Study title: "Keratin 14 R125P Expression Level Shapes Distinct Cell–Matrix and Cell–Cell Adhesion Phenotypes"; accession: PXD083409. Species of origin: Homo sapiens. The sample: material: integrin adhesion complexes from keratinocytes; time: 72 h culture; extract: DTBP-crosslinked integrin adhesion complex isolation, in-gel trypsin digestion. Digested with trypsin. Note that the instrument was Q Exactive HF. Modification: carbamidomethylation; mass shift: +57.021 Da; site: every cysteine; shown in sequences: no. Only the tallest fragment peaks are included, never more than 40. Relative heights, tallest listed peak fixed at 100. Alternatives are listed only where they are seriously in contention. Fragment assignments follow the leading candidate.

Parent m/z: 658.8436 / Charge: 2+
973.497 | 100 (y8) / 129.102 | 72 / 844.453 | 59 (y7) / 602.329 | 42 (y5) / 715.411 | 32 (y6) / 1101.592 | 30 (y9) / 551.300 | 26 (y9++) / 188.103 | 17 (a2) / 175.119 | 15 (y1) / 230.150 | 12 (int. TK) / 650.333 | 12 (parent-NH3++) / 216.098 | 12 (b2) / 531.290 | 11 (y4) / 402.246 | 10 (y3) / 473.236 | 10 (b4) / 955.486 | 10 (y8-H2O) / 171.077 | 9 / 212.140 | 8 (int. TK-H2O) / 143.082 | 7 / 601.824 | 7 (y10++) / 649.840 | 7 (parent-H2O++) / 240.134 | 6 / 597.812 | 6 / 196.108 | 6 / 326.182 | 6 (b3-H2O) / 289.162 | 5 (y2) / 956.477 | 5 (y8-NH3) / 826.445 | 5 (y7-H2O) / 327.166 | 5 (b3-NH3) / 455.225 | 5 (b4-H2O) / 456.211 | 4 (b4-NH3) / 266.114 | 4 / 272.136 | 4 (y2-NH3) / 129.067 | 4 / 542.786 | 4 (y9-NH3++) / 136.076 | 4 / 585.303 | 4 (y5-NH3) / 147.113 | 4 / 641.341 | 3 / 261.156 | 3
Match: NTKQ[+0.9840]EIAEINR
Confidence: almost certain, 99%
Alternative assignments: none
Mods: deamidation on Q4
Formula: C54H93N17O21
Precursor mass error: -0.4 ppm
Matched intensity: 78%
Neutral mass: 1315.673 Da